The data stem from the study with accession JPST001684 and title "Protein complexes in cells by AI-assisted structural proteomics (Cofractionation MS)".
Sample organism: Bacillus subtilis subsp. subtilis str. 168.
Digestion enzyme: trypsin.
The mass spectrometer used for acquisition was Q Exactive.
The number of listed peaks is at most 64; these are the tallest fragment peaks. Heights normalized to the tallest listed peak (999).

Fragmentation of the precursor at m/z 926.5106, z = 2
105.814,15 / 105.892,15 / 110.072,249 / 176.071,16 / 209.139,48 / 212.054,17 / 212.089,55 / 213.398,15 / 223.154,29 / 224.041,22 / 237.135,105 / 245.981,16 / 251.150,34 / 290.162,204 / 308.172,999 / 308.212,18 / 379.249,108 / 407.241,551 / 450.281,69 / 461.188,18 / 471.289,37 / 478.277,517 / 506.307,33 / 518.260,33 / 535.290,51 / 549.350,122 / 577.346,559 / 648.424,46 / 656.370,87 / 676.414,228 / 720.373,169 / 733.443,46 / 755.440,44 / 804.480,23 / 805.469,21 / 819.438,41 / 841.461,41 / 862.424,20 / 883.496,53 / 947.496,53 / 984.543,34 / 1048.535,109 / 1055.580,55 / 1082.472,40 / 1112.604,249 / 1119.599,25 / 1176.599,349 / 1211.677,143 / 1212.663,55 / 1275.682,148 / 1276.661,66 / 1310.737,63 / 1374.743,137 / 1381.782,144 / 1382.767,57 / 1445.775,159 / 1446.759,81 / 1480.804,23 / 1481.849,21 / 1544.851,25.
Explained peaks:
immonium H	110.072
int(HV-CO)	209.139
int(LH-CO)	223.154
int(HV)	237.135
int(LH)	251.150
b3-H2O	290.162
b3	308.172
b4	407.241
a5	450.281
y4-CH4SO	471.289
b5	478.277
y4-NH3	518.260
y4	535.290
a6	549.350
b6	577.346
y6-CH4SO	656.370
b7	676.414
y6	720.373
b8	733.443
y7-CH4SO	755.440
b9	804.480
y7	819.438
y17^2+	841.461
y9-CH4SO	883.496
y9	947.496
y10-CH4SO	984.543
y10	1048.535
y11-CH4SO	1055.580
y12-CH4SO	1112.604
y11	1119.599
y12	1176.599
y13-CH4SO	1211.677
y13	1275.682
y14-CH4SO	1310.737
y14	1374.743
y15-CH4SO	1381.782
b16	1445.775
y16	1544.851
Best candidate: GLHVAVVGATGAVGQQM(ox)LK (0.99)
PTMs: oxidation on M17
Molecular formula: C80H138N24O24S
Calculated mass: 1851.0037 Da
Protein match: Aspartate-semialdehyde dehydrogenase (asd, Q04797)
Protein's organism: Bacillus subtilis
Neutral mass: 1851.007 Da